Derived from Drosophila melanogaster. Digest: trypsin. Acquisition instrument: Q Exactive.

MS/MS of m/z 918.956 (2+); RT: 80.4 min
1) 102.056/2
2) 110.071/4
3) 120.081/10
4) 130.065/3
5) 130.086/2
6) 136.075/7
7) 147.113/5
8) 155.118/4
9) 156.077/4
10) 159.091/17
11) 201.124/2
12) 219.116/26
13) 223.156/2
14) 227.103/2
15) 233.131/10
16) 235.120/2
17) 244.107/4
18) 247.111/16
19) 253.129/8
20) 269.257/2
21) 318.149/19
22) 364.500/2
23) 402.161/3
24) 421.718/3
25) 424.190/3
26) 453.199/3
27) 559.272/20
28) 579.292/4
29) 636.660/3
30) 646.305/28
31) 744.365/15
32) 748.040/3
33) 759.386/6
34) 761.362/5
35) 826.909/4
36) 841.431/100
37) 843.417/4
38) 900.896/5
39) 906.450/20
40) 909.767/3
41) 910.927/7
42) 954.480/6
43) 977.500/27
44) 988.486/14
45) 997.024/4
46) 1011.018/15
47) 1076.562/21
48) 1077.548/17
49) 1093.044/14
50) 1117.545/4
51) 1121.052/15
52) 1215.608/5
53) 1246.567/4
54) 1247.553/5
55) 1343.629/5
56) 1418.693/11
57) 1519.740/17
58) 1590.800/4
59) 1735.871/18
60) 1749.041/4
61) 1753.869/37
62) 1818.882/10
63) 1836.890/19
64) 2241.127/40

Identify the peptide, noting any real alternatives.
M[Oxidation]VATNDIVAFLSPEGEK (prob. 0.99)

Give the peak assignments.
646.305 -> y6, 977.500 -> y9, 219.116 -> a2, 1076.562 -> y10, 559.272 -> y5, 906.450 -> y8, 318.149 -> b3, 247.111 -> b2, 120.081 -> immonium F, 759.386 -> y7, 147.113 -> y1, 1590.800 -> y15, 402.161 -> internal ATND, 130.086 -> y1-NH3, 102.056 -> immonium E

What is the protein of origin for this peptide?
Dynein heavy chain at 16F (Dhc16F, Q9VWZ3), residues 1185 to 1201.

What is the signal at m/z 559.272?
m/z 559.272 = y5; the last 5 residues (PEGEK), charge 1+.